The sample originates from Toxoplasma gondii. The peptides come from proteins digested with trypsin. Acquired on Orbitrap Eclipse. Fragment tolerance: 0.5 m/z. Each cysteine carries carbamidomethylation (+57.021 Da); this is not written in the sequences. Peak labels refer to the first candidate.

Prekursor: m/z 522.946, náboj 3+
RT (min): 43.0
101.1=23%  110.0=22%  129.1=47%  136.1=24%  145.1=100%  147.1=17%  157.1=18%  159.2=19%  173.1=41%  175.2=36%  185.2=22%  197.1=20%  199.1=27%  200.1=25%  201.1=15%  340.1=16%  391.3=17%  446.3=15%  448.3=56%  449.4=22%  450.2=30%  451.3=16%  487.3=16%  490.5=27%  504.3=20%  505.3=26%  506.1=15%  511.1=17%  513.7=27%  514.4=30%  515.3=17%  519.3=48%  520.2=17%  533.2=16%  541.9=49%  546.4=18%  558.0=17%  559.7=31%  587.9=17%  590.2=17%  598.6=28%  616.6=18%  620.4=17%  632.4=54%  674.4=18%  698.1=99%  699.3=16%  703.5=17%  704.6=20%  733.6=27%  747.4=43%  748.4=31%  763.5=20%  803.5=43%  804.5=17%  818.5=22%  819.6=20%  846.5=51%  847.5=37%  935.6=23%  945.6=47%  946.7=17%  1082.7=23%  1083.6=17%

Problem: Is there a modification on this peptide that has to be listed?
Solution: No, none to report.

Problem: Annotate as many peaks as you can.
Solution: 110.0: immonium H, 145.1: a2, 173.1: b2, 175.2: y1, 391.3: y3, 448.3: y4, 449.4: y4 isotope, 519.3: y5, 520.2: y5 isotope, 541.9: y10++, 598.6: y11++, 632.4: y6, 698.1: y13++, 703.5: b7-H2O, 733.6: y14++, 747.4: y7, 846.5: y8, 935.6: b9, 945.6: y9, 946.7: y9 isotope, 1082.7: y10, 1083.6: y10 isotope

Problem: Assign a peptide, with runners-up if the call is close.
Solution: TAAQLHVVDLAGSER
Est. probability: 0.99

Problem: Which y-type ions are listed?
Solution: y1, y3, y4, y5, y6, y7, y8, y9, y10, y11, y13 and y14.

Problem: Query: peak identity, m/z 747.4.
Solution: m/z 747.4 represents y7, namely the last 7 residues (DLAGSER), charge 1+.

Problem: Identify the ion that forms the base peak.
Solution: m/z 145.1 is a2: the first 2 residues (TA), charge 1+, minus CO.

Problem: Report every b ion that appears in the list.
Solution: b2 and b9.